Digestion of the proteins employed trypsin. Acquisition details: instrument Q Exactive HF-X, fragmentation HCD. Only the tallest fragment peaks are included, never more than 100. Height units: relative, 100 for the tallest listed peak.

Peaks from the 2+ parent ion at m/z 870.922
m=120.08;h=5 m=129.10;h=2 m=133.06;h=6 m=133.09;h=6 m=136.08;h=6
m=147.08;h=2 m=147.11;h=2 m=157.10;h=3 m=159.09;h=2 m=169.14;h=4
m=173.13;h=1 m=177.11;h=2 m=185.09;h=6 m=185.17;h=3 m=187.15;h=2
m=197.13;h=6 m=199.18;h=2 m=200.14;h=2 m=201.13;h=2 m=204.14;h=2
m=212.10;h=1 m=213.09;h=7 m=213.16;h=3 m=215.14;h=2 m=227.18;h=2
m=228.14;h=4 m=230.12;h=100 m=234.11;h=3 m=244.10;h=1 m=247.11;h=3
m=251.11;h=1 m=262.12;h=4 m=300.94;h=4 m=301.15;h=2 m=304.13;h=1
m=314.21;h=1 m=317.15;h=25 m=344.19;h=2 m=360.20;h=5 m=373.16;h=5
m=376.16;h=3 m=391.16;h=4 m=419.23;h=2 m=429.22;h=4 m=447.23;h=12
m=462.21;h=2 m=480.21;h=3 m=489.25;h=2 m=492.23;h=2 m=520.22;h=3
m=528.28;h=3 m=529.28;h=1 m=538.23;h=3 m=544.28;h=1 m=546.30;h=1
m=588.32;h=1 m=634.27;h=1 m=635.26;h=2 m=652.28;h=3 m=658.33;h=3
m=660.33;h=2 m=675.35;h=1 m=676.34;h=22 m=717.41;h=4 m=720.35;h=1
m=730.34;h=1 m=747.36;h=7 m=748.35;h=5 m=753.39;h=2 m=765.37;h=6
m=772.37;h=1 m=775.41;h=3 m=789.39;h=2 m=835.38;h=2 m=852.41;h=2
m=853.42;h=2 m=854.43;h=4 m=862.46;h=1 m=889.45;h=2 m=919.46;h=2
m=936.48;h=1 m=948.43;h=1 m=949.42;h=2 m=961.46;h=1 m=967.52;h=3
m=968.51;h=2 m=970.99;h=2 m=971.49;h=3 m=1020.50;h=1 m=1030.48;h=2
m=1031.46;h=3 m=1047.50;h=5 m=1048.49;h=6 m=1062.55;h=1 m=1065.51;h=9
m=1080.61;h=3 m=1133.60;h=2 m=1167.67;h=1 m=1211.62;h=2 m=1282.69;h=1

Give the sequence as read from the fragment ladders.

Neutral mass 1739.829 Da (precursor m/z 870.922, 2+).

y series from the C-terminal end, starting value H2O + H+ (19.018):
y1 133.06: +114.04 = N
y2 230.12: +97.06 = P
y3 317.15: +87.03 = S
y4 480.21: +163.06 = Y
y6 676.34: +196.13 = a gap, perhaps P + V
y7 775.41: +99.07 = V
y8 889.45: +114.04 = N
From the last y ion to the intact peptide (MH+): 851.39 = a stretch that the mass alone does not identify

b series, reading in from the N-terminus, initial value a proton (1.007):
b ion 391.16: +390.15 = a stretch that the mass alone does not identify
b ion 538.23: +147.07 = F
b ion 652.28: +114.05 = N
b ion 765.37: +113.09 = L/I
b ion 852.41: +87.04 = S
b ion 1065.51: +213.10 = a gap, perhaps N + V

Partial sequence: [390.15]FNLSNV[196.13]YSPN. Mass does not tell L from I, so L stands for either.

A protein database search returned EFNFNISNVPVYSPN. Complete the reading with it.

Gap 390.15 -> EFN (390.154)
Gap 196.13 -> PV (196.121)
Whole peptide: calculated 1739.816 Da, measured 1739.829.

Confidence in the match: very strong
Assignments: immonium F (120.08), y1 (133.06), immonium Y (136.08), int(SP-CO) (157.10), int(VP-CO) (169.14), int(IS-CO) (173.13), int(SP) (185.09), int(VP) (197.13), int(NI-CO) (200.14), int(IS) (201.13), y2-H2O (212.10), y2-NH3 (213.09), int(NI) (228.14), y2 (230.12), int(YS) (251.11), int(FN) (262.12), int(SNV) (301.15), y3 (317.15), int(PVY) (360.20), b3-H2O (373.16), int(NFN) (376.16), b3 (391.16), int(PVYS) (447.23), y4-H2O (462.21), y4 (480.21), int(NFNI) (489.25), b4-H2O (520.22), b4 (538.23), int(PVYSP) (544.28), b5-H2O (634.27), b5-NH3 (635.26), b5 (652.28), y6-H2O (658.33), y6 (676.34), b6-H2O (747.36), b6-NH3 (748.35), b6 (765.37), y7 (775.41), b7-NH3 (835.38), b7 (852.41), y8 (889.45), b8-H2O (948.43), b8-NH3 (949.42), b9-H2O (1047.50), b9-NH3 (1048.49), b9 (1065.51)